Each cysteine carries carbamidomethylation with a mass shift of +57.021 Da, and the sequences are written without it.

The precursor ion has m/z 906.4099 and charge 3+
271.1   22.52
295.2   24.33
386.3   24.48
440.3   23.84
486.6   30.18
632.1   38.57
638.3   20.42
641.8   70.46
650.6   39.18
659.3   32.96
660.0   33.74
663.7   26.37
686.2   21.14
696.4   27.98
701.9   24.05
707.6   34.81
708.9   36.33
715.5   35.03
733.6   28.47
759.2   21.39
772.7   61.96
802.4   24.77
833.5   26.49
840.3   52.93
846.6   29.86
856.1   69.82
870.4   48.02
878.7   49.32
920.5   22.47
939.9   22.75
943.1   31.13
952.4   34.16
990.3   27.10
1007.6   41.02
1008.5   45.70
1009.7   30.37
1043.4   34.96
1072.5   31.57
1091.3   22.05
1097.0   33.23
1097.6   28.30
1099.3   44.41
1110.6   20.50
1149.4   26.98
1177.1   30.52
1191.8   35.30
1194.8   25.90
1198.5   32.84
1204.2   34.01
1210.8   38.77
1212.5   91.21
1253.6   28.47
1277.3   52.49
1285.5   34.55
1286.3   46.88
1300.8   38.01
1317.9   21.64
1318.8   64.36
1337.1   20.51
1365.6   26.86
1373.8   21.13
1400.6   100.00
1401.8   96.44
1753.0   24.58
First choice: SFNSPVSNSSPNVPINNFTSTCAFE
ID confidence: highly likely, 90%
Modifications: only the fixed ones
Formula: C117H173N31O42S
Share of listed intensity explained: 30%
Cleavages seen: 9 of 24
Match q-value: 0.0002
Protein: Probable ADP-ribosylation factor-binding protein C25H2.16c (SPBC25H2.16c, P87157)
Neutral mass: 2716.208 Da
Residues whose order the peaks leave open: S1-N8, P11-V13, P14-N17, T19-T21, C22-A23
Annotation:
y2	295.2
b13-H2O++	650.6
b13++	659.3
y6-H2O	696.4
b8	833.5
b17++	878.7
b9	920.5
b18++	952.4
b10-NH3	990.3
b10	1007.6
b21++	1097.0
b23++	1212.5
b24++	1285.5
b13	1317.9
y12	1400.6
y12 isotope	1401.8

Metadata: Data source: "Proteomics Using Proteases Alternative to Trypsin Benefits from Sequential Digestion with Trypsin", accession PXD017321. Source organism: Schizosaccharomyces pombe OY26. Recorded for this sample: strain: oy26; material: whole cell lysate; extract: in-gel digest with GluC. Enzyme: Glu-C. Spectra from LTQ Orbitrap Elite, fragmentation method CID. Low-resolution MS/MS; allow 0.5 m/z on fragment masses.